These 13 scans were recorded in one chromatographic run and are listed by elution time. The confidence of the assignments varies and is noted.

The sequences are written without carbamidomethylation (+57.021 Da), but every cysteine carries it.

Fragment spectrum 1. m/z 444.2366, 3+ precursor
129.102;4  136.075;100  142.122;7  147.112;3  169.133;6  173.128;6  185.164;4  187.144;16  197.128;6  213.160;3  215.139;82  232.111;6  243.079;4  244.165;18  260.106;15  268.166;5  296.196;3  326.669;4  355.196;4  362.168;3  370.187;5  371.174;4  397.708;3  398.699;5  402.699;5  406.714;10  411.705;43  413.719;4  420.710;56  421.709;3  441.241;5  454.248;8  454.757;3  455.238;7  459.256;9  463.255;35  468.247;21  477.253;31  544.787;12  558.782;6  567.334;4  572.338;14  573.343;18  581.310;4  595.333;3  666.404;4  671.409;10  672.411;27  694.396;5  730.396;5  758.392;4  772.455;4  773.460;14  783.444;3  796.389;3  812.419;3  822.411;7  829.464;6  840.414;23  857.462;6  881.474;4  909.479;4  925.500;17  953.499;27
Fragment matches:
136.075  imm(Y)
215.139  y2
420.710  b7^2+
411.705  b7-H2O^2+
477.253  b8^2+
953.499  b8
840.414  b7
468.247  b8-H2O^2+
925.500  a8
260.106  b2
822.411  b7-H2O
197.128  y2-H2O
558.782  b9^2+
232.111  a2
370.187  b6^2+
326.669  b5^2+
812.419  a7
Candidate peptides:
  VCVHRSTIYPV	near certain
Calculated monoisotopic mass: 1329.6863 Da; Precursor mass error: +1.2 ppm; Share of listed intensity explained: 57%; Bond coverage: 6 of 10; Peptide ends: one end was not made by the enzyme

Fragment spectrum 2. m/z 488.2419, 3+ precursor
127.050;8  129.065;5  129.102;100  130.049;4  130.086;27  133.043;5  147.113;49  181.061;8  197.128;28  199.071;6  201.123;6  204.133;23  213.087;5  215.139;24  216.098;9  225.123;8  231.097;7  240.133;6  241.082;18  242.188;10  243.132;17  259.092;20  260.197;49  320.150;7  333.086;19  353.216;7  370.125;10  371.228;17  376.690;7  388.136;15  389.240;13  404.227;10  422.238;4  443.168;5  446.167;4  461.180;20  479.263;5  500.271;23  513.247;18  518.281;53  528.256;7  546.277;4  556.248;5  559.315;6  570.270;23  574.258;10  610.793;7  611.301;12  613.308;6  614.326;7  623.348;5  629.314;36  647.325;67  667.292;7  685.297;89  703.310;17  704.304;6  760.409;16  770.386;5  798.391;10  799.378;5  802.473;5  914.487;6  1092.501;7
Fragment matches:
129.102  y1-H2O
685.297  b6-H2O
647.325  y5
518.281  y4
260.197  y2
147.113  y1
629.314  y5-H2O
130.086  y1-NH3
215.139  a2
500.271  y4-H2O
570.270  b5-H2O
461.180  internal KCGD
259.092  internal EE
333.086  internal CGD
241.082  internal EE-H2O
513.247  b4-H2O
243.132  b2
703.310  b6
371.228  b3
760.409  y6
388.136  internal EEE
389.240  y3
370.125  internal EEE-H2O
242.188  y2-H2O
225.123  b2-H2O
610.793  y10^2+
353.216  b3-H2O
231.097  internal EE-CO
133.043  imm(C(cam))
Candidate peptides:
  ELKCGDLEEELK	near certain
Calculated monoisotopic mass: 1461.7021 Da; Precursor mass error: +1.2 ppm; Share of listed intensity explained: 75%; Bond coverage: 8 of 11; Peptide ends: one end was not made by the enzyme

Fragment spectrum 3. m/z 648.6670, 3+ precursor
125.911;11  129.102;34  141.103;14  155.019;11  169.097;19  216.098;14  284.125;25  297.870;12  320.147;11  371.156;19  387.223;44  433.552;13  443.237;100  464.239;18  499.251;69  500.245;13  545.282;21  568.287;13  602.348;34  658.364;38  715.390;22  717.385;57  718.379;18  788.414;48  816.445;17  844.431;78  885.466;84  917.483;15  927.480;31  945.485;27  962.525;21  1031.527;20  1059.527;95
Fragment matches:
443.237  y9^2+
1059.527  b10
885.466  y9
844.431  b8
499.251  internal PADSK
717.385  y7
788.414  y8
387.223  y4
658.364  b6
602.348  y6
927.480  b9-H2O
945.485  b9
284.125  internal PAD
715.390  b7
545.282  b5
1031.527  a10
169.097  internal PA
371.156  internal PADS
464.239  b9-H2O^2+
917.483  a9
216.098  internal TN
141.103  internal PA-CO
Candidate peptides:
  TGRVMLGETNPADSKPGTI	near certain
Calculated monoisotopic mass: 1942.9782 Da; Precursor mass error: +0.5 ppm; Share of listed intensity explained: 84%; Bond coverage: 10 of 18; Peptide ends: one end was not made by the enzyme

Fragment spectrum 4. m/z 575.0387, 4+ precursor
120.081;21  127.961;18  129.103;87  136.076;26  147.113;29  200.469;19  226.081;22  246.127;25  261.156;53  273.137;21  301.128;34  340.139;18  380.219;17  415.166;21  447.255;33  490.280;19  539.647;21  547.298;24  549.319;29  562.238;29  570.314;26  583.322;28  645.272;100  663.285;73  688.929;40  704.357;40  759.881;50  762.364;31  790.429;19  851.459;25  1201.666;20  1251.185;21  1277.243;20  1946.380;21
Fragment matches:
645.272  b6-H2O
129.103  y1-H2O
663.285  b6
261.156  y2
759.881  y13-NH3^2+
704.357  y12^2+
301.128  b2
447.255  y4
762.364  b7
562.238  b5
147.113  y1
136.076  imm(Y)
851.459  y7
547.298  y9^2+
273.137  a2
415.166  b4
120.081  imm(F)
490.280  y8^2+
340.139  b3-H2O
Candidate peptides:
  HYGGFTVQNEANKYQISVNK	near certain
Calculated monoisotopic mass: 2296.1236 Da; Precursor mass error: +0.9 ppm; Share of listed intensity explained: 68%; Bond coverage: 12 of 19; Peptide ends: one end was not made by the enzyme

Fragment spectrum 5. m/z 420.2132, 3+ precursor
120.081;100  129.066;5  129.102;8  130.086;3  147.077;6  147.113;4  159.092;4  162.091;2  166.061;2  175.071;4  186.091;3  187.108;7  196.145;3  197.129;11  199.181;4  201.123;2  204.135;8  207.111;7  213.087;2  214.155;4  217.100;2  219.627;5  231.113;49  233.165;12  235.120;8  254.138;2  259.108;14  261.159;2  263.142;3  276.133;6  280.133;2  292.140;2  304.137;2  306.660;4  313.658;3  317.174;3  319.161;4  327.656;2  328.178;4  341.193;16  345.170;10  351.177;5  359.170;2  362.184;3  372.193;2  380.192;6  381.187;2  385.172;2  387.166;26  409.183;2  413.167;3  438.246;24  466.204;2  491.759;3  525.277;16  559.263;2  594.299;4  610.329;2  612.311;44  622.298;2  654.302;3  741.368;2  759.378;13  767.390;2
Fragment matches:
120.081  imm(F)
231.113  a2
612.311  y6
387.166  b3
438.246  y4
525.277  y5
341.193  y3
259.108  b2
759.378  y7
233.165  internal LF-CO
204.135  y2
129.102  y1-H2O
235.120  internal PH
187.108  y2-NH3
380.192  y7^2+
147.077  internal SS-CO
276.133  internal FQ
219.627  y4^2+
306.660  y6^2+
594.299  y6-H2O
147.113  y1
175.071  internal SS
130.086  y1-NH3
263.142  y5^2+
491.759  y9-H2O^2+
261.159  internal LF
409.183  internal SSPH
741.368  y7-H2O
292.140  internal PHG
359.170  a3
254.138  y5-H2O^2+
Candidate peptides:
  (-18.01)-EFQLFSSPHGK	likely

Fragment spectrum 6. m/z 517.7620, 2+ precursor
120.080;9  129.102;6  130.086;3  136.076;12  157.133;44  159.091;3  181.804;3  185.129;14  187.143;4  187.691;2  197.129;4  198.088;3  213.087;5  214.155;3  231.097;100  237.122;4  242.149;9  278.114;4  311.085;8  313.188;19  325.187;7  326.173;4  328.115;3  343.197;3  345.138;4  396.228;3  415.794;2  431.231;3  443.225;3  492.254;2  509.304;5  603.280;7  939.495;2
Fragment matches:
231.097  y2
157.133  a2
313.188  b3
185.129  b2
136.076  imm(Y)
242.149  internal IQ
325.187  internal QLT-H2O
509.304  b5-H2O
213.087  y2-H2O
345.138  y3
278.114  internal YN
214.155  internal IQ-CO
343.197  internal QLT
328.115  y3-NH3
Candidate peptides:
  AIQLTYNPD	very likely
Calculated monoisotopic mass: 1033.5080 Da; Precursor mass error: +1.4 ppm; Share of listed intensity explained: 75%; Bond coverage: 4 of 8; Peptide ends: one end was not made by the enzyme

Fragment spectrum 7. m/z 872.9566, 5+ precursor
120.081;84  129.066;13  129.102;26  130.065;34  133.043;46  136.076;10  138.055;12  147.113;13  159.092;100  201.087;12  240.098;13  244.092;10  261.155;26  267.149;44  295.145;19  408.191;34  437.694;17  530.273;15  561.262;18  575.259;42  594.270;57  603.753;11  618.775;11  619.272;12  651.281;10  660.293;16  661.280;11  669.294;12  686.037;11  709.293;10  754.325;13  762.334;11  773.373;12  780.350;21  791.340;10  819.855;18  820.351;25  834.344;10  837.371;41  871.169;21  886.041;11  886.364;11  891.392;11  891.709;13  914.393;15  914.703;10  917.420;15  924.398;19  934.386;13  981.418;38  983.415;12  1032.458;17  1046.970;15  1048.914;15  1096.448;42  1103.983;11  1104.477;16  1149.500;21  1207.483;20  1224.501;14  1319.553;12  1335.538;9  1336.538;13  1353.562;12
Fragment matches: none made
Candidate peptides: unknown

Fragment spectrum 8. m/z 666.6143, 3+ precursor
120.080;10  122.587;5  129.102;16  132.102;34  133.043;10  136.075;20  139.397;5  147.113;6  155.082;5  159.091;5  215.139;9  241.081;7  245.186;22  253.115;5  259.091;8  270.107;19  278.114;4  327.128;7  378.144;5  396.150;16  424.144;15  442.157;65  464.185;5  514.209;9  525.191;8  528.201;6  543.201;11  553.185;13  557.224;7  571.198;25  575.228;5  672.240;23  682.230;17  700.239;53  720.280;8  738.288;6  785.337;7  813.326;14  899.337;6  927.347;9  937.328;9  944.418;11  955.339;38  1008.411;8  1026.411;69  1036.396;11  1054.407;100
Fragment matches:
1054.407  b8
1026.411  a8
442.157  internal PGDGD
955.339  b7
132.102  y1
571.198  internal PGDGDE
245.186  y2
136.075  imm(Y)
270.107  internal PGD
944.418  y9
1036.396  b8-H2O
133.043  imm(C(cam))
937.328  b7-H2O
927.347  a7
720.280  b5-H2O
327.128  internal PGDG
738.288  b5
575.228  b4
Candidate peptides:
  ECREYCGVPGDGDEELL	very likely
Calculated monoisotopic mass: 1996.8143 Da; Precursor mass error: +3.4 ppm; Share of listed intensity explained: 60%; Bond coverage: 6 of 16; Peptide ends: one end was not made by the enzyme

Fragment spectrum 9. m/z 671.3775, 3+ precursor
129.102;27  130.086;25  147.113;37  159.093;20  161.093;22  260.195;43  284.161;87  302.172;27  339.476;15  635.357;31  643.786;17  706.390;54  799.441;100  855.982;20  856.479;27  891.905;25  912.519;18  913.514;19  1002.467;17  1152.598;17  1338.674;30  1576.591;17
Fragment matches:
799.441  y14^2+
284.161  b3-H2O
706.390  y13^2+
260.195  y2
147.113  y1
635.357  y11^2+
856.479  y15^2+ M+1
129.102  y1-H2O
302.172  b3
130.086  y1-NH3
161.093  a2
159.093  imm(W)
855.982  y15^2+
912.519  y16^2+
Candidate peptides:
  STLIWAAPRLQSEVAELK	very likely
Calculated monoisotopic mass: 2011.1102 Da; Precursor mass error: +0.2 ppm; Share of listed intensity explained: 77%; Bond coverage: 7 of 17; Peptide ends: one end was not made by the enzyme

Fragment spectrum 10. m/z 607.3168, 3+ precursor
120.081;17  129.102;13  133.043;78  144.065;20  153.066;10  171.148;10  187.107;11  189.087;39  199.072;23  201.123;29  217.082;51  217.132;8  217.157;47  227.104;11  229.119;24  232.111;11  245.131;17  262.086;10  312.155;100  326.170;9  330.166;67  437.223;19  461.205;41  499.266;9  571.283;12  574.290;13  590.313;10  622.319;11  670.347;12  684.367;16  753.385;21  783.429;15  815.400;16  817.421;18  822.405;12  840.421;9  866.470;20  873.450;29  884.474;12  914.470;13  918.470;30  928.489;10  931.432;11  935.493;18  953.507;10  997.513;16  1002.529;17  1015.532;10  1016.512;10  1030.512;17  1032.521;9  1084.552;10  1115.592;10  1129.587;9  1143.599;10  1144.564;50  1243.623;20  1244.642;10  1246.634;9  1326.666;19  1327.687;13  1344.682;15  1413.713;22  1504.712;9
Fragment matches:
312.155  b3-H2O
133.043  imm(C(cam))
330.166  b3
217.082  b2
1144.564  b10
217.157  y2
461.205  b4
189.087  a2
918.470  b8
201.123  internal IS
229.119  internal EV
199.072  b2-H2O
1243.623  b11
1326.666  b12-H2O
817.421  b7
245.131  internal LM
997.513  b9-H2O
1344.682  b12
574.290  b5
227.104  internal PE
622.319  b11^2+
1015.532  b9
262.086  internal TC
1246.634  y11
326.170  internal PEV
1504.712  b13
499.266  b9-H2O^2+
Candidate peptides:
  DTLMISRTPEVTCVVV	near certain
Calculated monoisotopic mass: 1818.9220 Da; Precursor mass error: +3.6 ppm; Share of listed intensity explained: 61%; Bond coverage: 12 of 15; Peptide ends: one end was not made by the enzyme

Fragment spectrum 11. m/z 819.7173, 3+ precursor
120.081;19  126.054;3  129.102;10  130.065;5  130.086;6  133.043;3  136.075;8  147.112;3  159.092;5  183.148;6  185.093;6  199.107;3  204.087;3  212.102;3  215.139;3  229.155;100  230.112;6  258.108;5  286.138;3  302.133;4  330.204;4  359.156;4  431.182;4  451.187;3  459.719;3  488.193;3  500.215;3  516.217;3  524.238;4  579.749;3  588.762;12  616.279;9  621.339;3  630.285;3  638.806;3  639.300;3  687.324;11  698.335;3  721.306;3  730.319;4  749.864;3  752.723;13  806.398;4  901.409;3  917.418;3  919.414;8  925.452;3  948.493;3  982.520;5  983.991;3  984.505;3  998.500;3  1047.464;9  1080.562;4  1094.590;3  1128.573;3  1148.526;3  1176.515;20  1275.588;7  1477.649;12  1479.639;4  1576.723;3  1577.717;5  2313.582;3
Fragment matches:
229.155  y2
1176.515  b10
120.081  imm(F)
1477.649  b13
588.762  b10^2+
687.324  b6
1047.464  b9
616.279  b5
919.414  b8
1275.588  b11
230.112  internal TQ
1577.717  b14 M+1
258.108  internal QE
359.156  internal TQE
730.319  b13-H2O^2+
330.204  y3
524.238  b9^2+
302.133  internal VSD
901.409  b8-H2O
451.187  internal FSDT
199.107  internal TP
1576.723  b14
1148.526  a10
212.102  internal TQ-H2O
579.749  b10-H2O^2+
Candidate peptides:
  ARMQEAMTQEVSDVFSDTTTPI	very likely
Calculated monoisotopic mass: 2456.1199 Da; Precursor mass error: +4.1 ppm; Share of listed intensity explained: 63%; Bond coverage: 10 of 21; Peptide ends: one end was not made by the enzyme

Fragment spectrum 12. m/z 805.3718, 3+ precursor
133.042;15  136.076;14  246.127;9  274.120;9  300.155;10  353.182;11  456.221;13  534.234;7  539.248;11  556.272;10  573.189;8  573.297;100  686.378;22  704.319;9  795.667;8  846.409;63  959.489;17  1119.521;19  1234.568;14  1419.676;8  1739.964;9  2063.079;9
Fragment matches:
573.297  y5
846.409  y7
686.378  y6
1119.521  y9
959.489  y8
133.042  imm(C(cam))
136.076  imm(Y)
456.221  internal PRSD
539.248  b5-H2O
353.182  b3-H2O
556.272  y5-NH3
300.155  internal LGE
704.319  b6
274.120  internal CL
246.127  internal CL-CO
Candidate peptides:
  EQLGEFYEALDCLCIPRSDV	very likely
Calculated monoisotopic mass: 2413.0930 Da; Precursor mass error: +0.2 ppm; Share of listed intensity explained: 84%; Bond coverage: 6 of 19; Peptide ends: one end was not made by the enzyme

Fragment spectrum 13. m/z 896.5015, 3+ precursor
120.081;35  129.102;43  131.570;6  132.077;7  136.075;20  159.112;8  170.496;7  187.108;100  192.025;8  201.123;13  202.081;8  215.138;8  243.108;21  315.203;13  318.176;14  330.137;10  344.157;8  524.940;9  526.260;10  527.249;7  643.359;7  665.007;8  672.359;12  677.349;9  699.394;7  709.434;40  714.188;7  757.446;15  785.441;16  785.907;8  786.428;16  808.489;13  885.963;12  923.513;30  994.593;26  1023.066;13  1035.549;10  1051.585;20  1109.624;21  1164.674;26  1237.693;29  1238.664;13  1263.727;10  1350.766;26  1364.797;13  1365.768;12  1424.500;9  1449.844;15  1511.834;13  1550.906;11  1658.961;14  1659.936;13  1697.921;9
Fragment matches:
187.108  b2
709.434  internal PVRDLK
120.081  imm(F)
1237.693  y11
1350.766  y12
994.593  y9
1109.624  y10
1449.844  y13
1238.664  b11
315.203  y3
1023.066  y18^2+
1550.906  y14
344.157  internal NQT
159.112  a2
Candidate peptides:
  VSNQTLSLFFTVLQDVPVRDLKPA	very likely
Calculated monoisotopic mass: 2686.4694 Da; Precursor mass error: +4.9 ppm; Share of listed intensity explained: 42%; Bond coverage: 9 of 23; Peptide ends: one end was not made by the enzyme

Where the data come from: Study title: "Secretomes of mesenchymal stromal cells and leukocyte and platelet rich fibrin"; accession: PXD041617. The sample was obtained from Homo sapiens. Conditions of this sample: material: L-PRF conditioned medium; extract: conditioned medium, 3 kDa ultrafiltration. The peptides result from digestion with trypsin. MS instrument: LTQ Orbitrap Elite | fragmentation: HCD.